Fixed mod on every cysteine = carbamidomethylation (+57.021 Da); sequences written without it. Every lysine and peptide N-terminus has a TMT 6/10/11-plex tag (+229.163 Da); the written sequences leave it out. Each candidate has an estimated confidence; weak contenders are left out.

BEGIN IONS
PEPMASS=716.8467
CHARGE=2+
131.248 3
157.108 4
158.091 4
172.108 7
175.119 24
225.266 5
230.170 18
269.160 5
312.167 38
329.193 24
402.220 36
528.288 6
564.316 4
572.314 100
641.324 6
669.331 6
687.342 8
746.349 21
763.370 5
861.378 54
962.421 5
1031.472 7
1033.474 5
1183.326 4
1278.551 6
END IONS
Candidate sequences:
  GDTGGEDTAAPGR (confidence 99%)
PTMs: only the fixed ones
Error: -0.3 ppm
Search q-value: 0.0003
Assigned peaks:
ion	m/z
y1 +R	175.119
y3 +PG	329.193
y6 +TAA	572.314
y7 +D	687.342
y11	1031.472
b2 +GD	402.220
b6	746.349
b7 +D	861.378
b8 +T	962.421
y1-H2O	157.108
y1-NH3	158.091
y3-NH3	312.167
y7-H2O	669.331
intact tag	230.170

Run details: The material is from Homo sapiens. Experimental condition: material: lysate mix of HEK293, K-562, HepG2 cells and placenta; method: kinobeads pull-down, TMT labelled. Proteolysis: trypsin.